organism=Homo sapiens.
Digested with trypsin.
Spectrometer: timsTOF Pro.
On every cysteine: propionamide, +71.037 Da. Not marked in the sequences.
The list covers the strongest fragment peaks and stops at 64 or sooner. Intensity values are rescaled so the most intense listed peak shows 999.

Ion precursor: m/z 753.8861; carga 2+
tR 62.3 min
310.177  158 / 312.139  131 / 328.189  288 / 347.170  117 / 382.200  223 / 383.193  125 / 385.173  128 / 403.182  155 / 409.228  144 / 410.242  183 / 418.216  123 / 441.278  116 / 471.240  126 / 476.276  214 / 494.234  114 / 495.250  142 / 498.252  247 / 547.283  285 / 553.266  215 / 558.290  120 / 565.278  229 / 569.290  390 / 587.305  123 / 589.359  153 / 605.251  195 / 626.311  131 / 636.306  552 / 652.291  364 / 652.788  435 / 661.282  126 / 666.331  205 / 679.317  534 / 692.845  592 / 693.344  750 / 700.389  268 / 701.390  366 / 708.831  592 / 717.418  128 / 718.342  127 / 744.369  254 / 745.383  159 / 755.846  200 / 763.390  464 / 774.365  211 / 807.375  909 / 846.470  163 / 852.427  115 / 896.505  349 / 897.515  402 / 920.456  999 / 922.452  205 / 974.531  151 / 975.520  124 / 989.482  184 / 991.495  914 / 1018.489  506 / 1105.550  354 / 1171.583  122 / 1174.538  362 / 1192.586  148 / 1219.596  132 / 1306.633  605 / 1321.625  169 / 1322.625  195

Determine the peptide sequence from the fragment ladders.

Precursor m/z 753.8861, charge 2+, neutral mass 1505.758 Da.

The y ions, taken from the C-terminus, build up from water plus a proton (19.018):
y? 347.170: +328.152 = an unresolved gap
y? 494.234: +147.064 = F
y? 565.278: +71.044 = A
y? 679.317: +114.039 = N
y? 807.375: +128.058 = Q
y? 920.456: +113.081 = L/I
y? 991.495: +71.039 = A
y? 1219.596: +228.101 = a gap that could be D + L/I, or E + V, or M + P, or N + N
y? 1306.633: +87.037 = S
Gap from the last y ion to MH+: 200.13 = a gap that could be L/I + S, or T + V

Reading the b ions from the N-terminus, with a proton (1.007) as the start:
b? 403.182: +402.175 = an unresolved gap
b? 587.305: +184.123 = a gap that could be A + L/I
b? 700.389: +113.084 = L/I

The complement of y 1219.596 lies 115.01 from b 403.182: D
The complement of y 991.495 lies 113.10 from b 403.182: L/I

Result: <gap 200.13>SDLALQNAF<gap 328.152>, incomplete where a mass is shown. Read L as L or I.

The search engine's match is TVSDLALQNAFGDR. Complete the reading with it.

The gap of 200.13 is TV, calculated 200.116.
The gap of 328.152 is GDR, calculated 328.150.
Whole peptide: calculated 1505.747 Da, measured 1505.758.

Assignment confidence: 99%
Peak assignments: y3 (347.170) | b4-H2O (385.173) | b4 (403.182) | y4 (494.234) | b5-H2O (498.252) | y5 (565.278) | b6-H2O (569.290) | b6 (587.305) | y6 (679.317) | b7 (700.389) | y7 (807.375) | y8 (920.456) | y9 (991.495) | y11 (1219.596) | y12 (1306.633)
Further peaks fit a co-eluting peptide: AIESMEQQLSELK [z=2] - y5 (589.359) | b6 (661.282) | y6 (717.418) | y9 (1105.550) | y10 (1192.586) | y11 (1321.625)